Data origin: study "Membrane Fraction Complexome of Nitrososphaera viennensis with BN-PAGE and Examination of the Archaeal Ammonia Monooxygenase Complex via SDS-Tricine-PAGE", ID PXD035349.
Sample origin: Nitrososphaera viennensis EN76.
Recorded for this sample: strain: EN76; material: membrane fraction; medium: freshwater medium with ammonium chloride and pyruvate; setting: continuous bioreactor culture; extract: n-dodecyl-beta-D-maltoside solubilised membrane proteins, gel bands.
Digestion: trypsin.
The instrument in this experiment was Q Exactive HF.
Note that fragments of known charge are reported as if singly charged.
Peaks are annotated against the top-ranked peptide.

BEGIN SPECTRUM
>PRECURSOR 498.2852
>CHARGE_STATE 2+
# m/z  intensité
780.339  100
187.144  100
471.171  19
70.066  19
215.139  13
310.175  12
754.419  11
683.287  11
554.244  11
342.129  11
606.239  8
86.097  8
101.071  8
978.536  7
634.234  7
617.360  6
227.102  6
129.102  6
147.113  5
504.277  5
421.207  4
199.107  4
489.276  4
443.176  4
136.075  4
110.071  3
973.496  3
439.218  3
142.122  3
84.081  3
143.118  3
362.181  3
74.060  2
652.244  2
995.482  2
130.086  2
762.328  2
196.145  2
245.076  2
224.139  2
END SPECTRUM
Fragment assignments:
* 504.277 = y4+
* 617.360 = y5+ +I
* 754.419 = y6+ +H
* 224.139 = b2-H2O+
* 362.181 = b3-NH3+
* 101.071 = a1+
* 489.276 = prec-H2O++
* 86.097 = immonium L/I
* 110.071 = immonium H
Putative IDs:
- QLHIEISR (prob. 90%)
Modified residues: none
Molecular formula: C43H74N14O13
Bond coverage: 3 of 7
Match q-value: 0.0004
Protein: PEFG-CTERM sorting domain-containing protein (NVIE_028320, A0A060HUJ1)
Residues: 181-188
Neutral mass: 994.556 Da
Residues the ladder does not order: Q1-L2, E5-R8